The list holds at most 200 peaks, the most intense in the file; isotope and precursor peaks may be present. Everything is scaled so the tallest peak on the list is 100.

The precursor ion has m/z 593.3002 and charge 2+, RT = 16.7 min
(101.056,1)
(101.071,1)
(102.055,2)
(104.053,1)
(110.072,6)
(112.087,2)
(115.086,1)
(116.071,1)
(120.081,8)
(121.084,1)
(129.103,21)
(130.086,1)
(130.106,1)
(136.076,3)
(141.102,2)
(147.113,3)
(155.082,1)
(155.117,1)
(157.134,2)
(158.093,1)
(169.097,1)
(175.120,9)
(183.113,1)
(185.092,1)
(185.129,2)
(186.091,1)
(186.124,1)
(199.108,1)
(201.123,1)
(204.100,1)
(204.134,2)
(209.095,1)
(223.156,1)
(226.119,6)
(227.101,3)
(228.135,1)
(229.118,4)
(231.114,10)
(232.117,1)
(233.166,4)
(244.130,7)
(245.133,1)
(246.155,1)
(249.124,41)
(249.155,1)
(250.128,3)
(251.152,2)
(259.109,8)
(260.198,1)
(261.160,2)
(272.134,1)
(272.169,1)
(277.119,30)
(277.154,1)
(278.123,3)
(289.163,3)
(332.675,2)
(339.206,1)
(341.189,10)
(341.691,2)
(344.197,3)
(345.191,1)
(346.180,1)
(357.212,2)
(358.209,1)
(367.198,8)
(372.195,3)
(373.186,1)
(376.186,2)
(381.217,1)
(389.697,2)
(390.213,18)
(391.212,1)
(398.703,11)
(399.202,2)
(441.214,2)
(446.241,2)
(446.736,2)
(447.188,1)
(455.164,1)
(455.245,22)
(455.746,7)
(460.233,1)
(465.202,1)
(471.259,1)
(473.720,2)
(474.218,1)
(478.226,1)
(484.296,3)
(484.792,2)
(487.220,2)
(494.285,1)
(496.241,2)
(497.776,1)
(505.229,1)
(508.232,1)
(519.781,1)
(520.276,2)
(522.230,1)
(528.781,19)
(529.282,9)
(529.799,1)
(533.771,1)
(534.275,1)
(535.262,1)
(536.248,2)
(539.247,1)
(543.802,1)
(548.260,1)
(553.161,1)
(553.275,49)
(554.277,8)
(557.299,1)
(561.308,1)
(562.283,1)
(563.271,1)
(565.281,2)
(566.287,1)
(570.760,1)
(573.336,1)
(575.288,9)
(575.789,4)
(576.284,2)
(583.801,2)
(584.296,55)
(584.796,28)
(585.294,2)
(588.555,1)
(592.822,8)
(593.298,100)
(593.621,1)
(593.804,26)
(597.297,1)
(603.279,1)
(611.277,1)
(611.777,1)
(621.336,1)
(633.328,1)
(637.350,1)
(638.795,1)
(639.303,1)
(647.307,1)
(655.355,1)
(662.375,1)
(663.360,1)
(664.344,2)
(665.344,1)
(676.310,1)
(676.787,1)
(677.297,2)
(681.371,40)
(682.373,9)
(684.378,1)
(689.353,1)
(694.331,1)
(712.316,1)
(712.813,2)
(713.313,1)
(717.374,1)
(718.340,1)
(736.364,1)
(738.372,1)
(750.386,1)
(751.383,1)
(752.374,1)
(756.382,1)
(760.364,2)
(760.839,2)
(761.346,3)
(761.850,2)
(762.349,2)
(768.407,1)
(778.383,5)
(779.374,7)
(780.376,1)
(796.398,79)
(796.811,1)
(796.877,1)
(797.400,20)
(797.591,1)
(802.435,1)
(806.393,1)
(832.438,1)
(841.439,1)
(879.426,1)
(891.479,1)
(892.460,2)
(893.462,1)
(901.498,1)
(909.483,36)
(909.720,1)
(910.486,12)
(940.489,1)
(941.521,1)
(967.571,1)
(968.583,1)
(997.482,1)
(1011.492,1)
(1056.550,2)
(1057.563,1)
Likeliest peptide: EFIDKYTNR, very strong
Modifications: none | Precursor error: +2.7 ppm | Cleavages seen: 7 of 8 | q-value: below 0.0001 | Organism: Nitratidesulfovibrio vulgaris | Order not fixed by the main ion series: I3-D4
Explained peaks: [(593.298, "parent^2"), (796.398, "b6"), (584.296, "parent-18^2"), (553.275, "y4"), (249.124, "a2"), (681.371, "y5"), (909.483, "y7"), (277.119, "b2"), (584.796, "parent-18^2 isotope"), (593.804, "parent^2 isotope"), (455.245, "y7^2"), (797.400, "b6 isotope"), (528.781, "y8^2"), (390.213, "y3"), (910.486, "y7 isotope"), (398.703, "b6^2"), (341.189, "y5^2"), (529.282, "y8^2 isotope"), (175.120, "y1"), (682.373, "y5 isotope"), (554.277, "y4 isotope"), (259.109, "b2-18"), (120.081, "F immonium"), (455.746, "y7^2 isotope"), (244.130, "internal DK"), (778.383, "b6-18"), (233.166, "internal FI-28"), (229.118, "internal ID"), (372.195, "b3-18"), (289.163, "y2"), (136.076, "Y immonium"), (250.128, "a2 isotope"), (278.123, "b2 isotope"), (536.248, "y4-17"), (399.202, "b6^2 isotope"), (664.344, "y5-17"), (261.160, "internal FI"), (102.055, "a1"), (341.691, "y5^2 isotope"), (446.241, "y7-18^2"), (585.294, "parent-18^2 2nd isotope"), (892.460, "y7-17"), (112.087, "R-17 immonium"), (376.186, "internal FID"), (1056.550, "y8"), (332.675, "y5-17^2"), (487.220, "b4-18"), (446.736, "y7-17^2"), (520.276, "internal IDKY"), (389.697, "b6-18^2"), (357.212, "internal IDK"), (505.229, "b4"), (373.186, "y3-17"), (201.123, "internal ID-28"), (158.093, "y1-17"), (891.479, "y7-18"), (272.134, "y2-17"), (633.328, "b5"), (535.262, "y4-18"), (665.344, "y5-17 isotope"), (879.426, "b7-18"), (121.084, "F immonium isotope"), (663.360, "y5-18"), (893.462, "y7-17 isotope"), (245.133, "internal DK isotope")]

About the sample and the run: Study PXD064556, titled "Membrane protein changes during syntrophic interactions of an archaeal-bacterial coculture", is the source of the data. The study's record names Nitratidesulfovibrio vulgaris str. Hildenborough and Methanococcus maripaludis S2. Sample conditions: material: whole cells; medium: CCMA medium, anaerobic, 37 °C; time: stationary phase. Protease used: trypsin. The instrument in this experiment was Orbitrap Exploris 480; ions were fragmented by HCD.